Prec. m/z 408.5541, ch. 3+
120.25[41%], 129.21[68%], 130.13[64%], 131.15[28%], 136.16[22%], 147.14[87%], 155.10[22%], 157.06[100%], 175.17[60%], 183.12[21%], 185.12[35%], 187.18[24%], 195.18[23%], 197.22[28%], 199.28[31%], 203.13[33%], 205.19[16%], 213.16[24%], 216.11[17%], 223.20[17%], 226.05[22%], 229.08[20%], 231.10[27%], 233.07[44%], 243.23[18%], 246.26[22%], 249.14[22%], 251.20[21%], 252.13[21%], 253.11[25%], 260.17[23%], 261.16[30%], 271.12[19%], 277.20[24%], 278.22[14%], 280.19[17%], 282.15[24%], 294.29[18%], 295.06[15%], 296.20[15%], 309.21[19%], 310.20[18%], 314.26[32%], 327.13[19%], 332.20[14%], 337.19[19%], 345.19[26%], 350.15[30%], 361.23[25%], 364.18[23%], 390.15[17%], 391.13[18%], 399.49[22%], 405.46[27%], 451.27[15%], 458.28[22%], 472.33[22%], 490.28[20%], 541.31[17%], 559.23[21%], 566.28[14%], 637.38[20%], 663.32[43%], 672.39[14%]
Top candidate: KSELEFETLK 98%
Modifications: none | Chemical formula: C55H90N12O19 | Matched intensity: 22% | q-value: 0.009 | Protein: WD repeat-containing protein 44 (WDR44, Q5JSH3) | Species: Homo sapiens | Observed mass: 1222.640 Da | Residues whose order the peaks leave open: K1-S2
Matched peaks: 147.14 [y1]; 260.17 [y2]; 361.23 [y3]; 490.28 [y4]; 637.38 [y5]; 216.11 [b2]; 345.19 [b3]; 458.28 [b4]; 294.29 [b5²⁺]; 129.21 [y1-H2O]; 327.13 [b3-H2O]; 120.25 [imm. F]

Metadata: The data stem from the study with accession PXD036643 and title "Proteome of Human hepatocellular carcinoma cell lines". The specimen is from Homo sapiens. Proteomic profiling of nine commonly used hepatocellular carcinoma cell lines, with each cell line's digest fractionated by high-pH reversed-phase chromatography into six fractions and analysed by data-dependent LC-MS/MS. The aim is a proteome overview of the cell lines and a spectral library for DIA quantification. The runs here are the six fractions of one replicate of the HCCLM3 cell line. Cells lysed in T-PER with sonication, FASP trypsin digestion, high-pH reversed-phase tip fractionation into six fractions; nanoLC C18 80-min gradient on Orbitrap Fusion Lumos, DDA with HCD and ion-trap MS2. Proteins were subjected to digestion with trypsin. For these spectra the fragmentation method was HCD. Expect fragment mass errors of up to 0.5 m/z.